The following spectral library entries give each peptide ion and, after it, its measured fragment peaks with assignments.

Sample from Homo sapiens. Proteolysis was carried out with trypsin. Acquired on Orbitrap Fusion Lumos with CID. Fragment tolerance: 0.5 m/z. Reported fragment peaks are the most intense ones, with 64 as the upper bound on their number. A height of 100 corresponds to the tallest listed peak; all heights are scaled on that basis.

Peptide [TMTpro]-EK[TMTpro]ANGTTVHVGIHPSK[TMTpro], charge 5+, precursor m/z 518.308
309.23:3.90
318.24:79.39 <y3 2+>
370.26:3.81
387.48:4.47
388.39:4.60
392.08:3.92
393.67:15.37 <y8 3+>
407.23:3.52
425.58:6.36
431.44:5.37
432.09:6.02
451.39:14.72 <y1>
460.42:4.80
464.71:3.67
469.29:5.45
471.94:13.39 <y6 2+>
489.14:5.26
499.75:4.93
507.10:11.88
507.82:6.49
509.49:7.39
510.51:3.40
511.26:31.52
512.30:6.74
513.70:12.61
535.22:5.07
538.34:22.20 <y2>
539.55:8.16
548.39:6.61
549.55:12.59 <b10 3+>
554.87:4.68
568.33:8.14
569.48:3.97
571.02:4.93
580.84:3.88
590.03:32.71 <y8 2+>
596.66:9.08
604.21:4.24
605.33:4.19
606.09:15.05
607.72:15.93
608.58:9.88
609.45:6.15
631.19:5.33
635.38:11.93 <y3>
636.35:7.36
637.22:8.80
638.35:3.66
639.36:6.56 <y9 2+>
642.61:34.55
644.20:4.17
645.76:10.22
646.71:14.79
647.60:5.12
651.86:100.00 <b13 3+>
655.75:7.24
656.38:5.40
690.04:8.00 <y10 2+>
696.57:17.94 <b8-H2O 2+>
697.63:9.40
698.60:5.39
699.53:4.49
705.47:23.89 <b8 2+>
908.44:3.45
Estimated confidence: 99%

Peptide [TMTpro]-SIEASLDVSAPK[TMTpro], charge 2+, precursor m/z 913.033
392.17:8.44 <b1>
451.35:20.13 <y1>
547.45:7.64
548.36:100.00 <y2>
549.29:11.49 <y2 isotope>
566.41:8.02
578.08:7.51
601.07:7.17
619.40:24.23 <y3>
634.38:19.96 <b3>
655.70:7.37
705.52:13.82 <b4>
706.44:36.87 <y4>
792.48:17.38 <b5>
799.49:7.17
805.56:50.78 <y5>
812.44:9.16
840.39:6.59
854.57:13.62
864.03:7.39
872.17:7.88
874.53:9.19
875.53:7.45
880.59:18.71
881.52:11.38
887.48:15.87 <b6-H2O>
888.54:9.70 <b6-H2O isotope>
891.16:17.33
892.16:7.11
895.25:26.39
896.36:6.61
900.87:8.54
903.92:40.75 <prec-H2O 2+>
904.63:21.17
905.44:9.83
920.56:12.61 <y6>
966.40:10.17
990.65:6.63
1020.51:63.18 <b7>
1021.55:11.58 <b7 isotope>
1049.20:10.13
1072.56:7.60
1105.24:7.07
1119.67:64.84 <b8>
1120.65:30.76 <y8>
1130.61:7.20
1171.88:6.92
1188.68:8.51 <b9-H2O>
1191.73:23.32 <y9>
1206.66:27.08 <b9>
1207.64:8.35 <b9 isotope>
1259.71:51.95 <b10-H2O>
1260.82:15.31 <b10-H2O isotope>
1277.69:45.95 <b10>
1278.70:14.65 <b10 isotope>
1290.48:6.80
1433.78:10.32 <y11>
1663.92:8.76
1664.83:29.20
1665.86:18.63
1666.95:8.63
1667.86:9.50
1668.94:17.02
1670.90:14.11
Estimated confidence: 99%

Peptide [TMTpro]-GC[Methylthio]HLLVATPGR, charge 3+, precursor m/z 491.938
310.68:3.22
321.63:1.86
324.73:36.82 <b3 2+>
325.92:2.61
329.24:5.75 <y3>
359.95:23.90
367.28:5.95
378.31:6.77
381.27:73.54 <b4 2+>
388.25:1.88
391.57:1.86
393.23:1.85
398.65:2.69
402.12:2.10
416.46:1.98
417.65:3.01
423.82:7.06
426.70:2.16
430.27:14.42 <y4>
431.21:2.16 <y4 isotope>
436.47:8.76
437.85:100.00 <b5 2+>
438.92:2.41
447.22:5.56
451.34:7.06
454.34:4.26
456.25:2.33
465.28:4.84
470.66:6.12
473.37:11.83 <y9-H2O 2+>
474.35:3.34
475.23:3.95
476.10:3.38
483.05:18.85
486.05:36.21 <prec-H2O 3+>
487.04:5.04
501.30:29.91 <y5>
502.31:6.16 <y5 isotope>
503.62:1.92
508.35:3.60
511.30:2.77 <b2>
512.77:6.41
522.98:19.36 <b7 2+>
546.38:3.10
564.47:5.20
573.51:3.29
582.36:5.88
600.33:39.14 <y6>
601.27:9.70 <y6 isotope>
603.34:4.90
642.40:2.13
648.30:11.63 <b3>
649.34:2.87 <b3 isotope>
657.70:2.17
713.43:25.78 <y7>
714.46:7.64 <y7 isotope>
718.44:2.80
719.47:2.10
755.45:9.83
756.41:2.25
761.29:1.95
822.45:2.47
826.44:2.78 <y8>
893.48:1.92
Estimated confidence: 99%